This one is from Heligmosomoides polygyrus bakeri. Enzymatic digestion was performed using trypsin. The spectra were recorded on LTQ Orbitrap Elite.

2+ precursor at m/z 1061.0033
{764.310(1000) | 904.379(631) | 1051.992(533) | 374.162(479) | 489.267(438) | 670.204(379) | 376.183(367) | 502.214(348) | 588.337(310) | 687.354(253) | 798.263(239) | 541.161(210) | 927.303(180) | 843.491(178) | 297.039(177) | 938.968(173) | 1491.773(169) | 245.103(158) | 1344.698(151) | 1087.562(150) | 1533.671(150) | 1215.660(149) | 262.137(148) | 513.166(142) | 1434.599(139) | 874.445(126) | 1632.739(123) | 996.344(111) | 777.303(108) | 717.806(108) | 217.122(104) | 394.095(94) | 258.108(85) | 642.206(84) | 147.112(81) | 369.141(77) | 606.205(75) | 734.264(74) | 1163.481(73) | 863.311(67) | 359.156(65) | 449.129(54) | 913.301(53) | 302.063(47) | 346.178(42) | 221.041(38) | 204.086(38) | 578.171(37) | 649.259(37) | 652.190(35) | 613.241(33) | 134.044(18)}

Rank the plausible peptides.
DEEQQFEKEDGVVVLNDK
Confidence: 0.99

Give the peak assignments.
147.112 y_1+; 262.137 y_2+; 376.183 y_3+; 489.267 y_4+; 588.337 y_5+; 843.491 y_8+; 1087.562 y_10+; 1215.660 y_11+; 1344.698 y_12+; 1491.773 y_13+; 874.445 y_15++; 938.968 y_16++; 777.303 b_6+; 1163.481 b_9+; 1434.599 b_12+; 717.806 b_12++; 1533.671 b_13+; 1632.739 b_14+; 359.156 y_3-NH3+; 1051.992 precursor-H2O++; 258.108 internal EQ; 502.214 internal EKED